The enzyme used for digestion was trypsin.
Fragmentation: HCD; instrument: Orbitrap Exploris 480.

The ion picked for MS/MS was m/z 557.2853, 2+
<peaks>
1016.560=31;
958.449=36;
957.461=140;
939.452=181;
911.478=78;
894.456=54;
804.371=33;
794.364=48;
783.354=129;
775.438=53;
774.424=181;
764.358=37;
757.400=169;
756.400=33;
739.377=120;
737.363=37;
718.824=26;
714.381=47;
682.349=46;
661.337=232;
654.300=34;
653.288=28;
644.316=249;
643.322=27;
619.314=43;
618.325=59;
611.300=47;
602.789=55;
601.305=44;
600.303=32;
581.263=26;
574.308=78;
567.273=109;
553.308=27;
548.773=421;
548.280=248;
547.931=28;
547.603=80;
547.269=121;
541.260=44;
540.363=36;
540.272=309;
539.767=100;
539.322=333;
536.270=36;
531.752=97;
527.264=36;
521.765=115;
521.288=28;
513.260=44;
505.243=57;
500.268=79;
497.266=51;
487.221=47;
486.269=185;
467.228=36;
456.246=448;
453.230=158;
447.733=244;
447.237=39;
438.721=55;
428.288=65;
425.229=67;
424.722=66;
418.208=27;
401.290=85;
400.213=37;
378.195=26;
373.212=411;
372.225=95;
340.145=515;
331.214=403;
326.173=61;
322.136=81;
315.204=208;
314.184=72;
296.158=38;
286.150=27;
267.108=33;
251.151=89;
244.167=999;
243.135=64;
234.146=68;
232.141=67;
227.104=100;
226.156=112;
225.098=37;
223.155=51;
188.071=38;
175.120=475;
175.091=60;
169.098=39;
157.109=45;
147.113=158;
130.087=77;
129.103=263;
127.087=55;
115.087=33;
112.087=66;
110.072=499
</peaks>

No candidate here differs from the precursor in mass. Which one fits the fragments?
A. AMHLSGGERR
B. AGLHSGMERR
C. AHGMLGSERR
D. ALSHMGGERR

Answer: A
The b and y ions that match come to 12 for A, 6 for B, 9 for C and 7 for D.

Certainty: confident
Explained peaks: 175.120 is y1, 574.308 is y5, 661.337 is y6, 774.424 is y7, 911.478 is y8, 456.246 is y8(2+), 521.765 is y9(2+), 340.145 is b3, 453.230 is b4, 654.300 is b7, 783.354 is b8, 939.452 is b9, 157.109 is y1-18, 643.322 is y6-18, 644.316 is y6-17, 757.400 is y7-17, 894.456 is y8-17, 447.237 is y8-18(2+), 447.733 is y8-17(2+), 513.260 is y9-17(2+), 322.136 is b3-18, 175.091 is a2, 548.280 is precursor-18(2+), 548.773 is precursor-17(2+), 223.155 is int. HL-28, 251.151 is int. HL, 286.150 is int. ER, 110.072 is imm H, 112.087 is imm R-17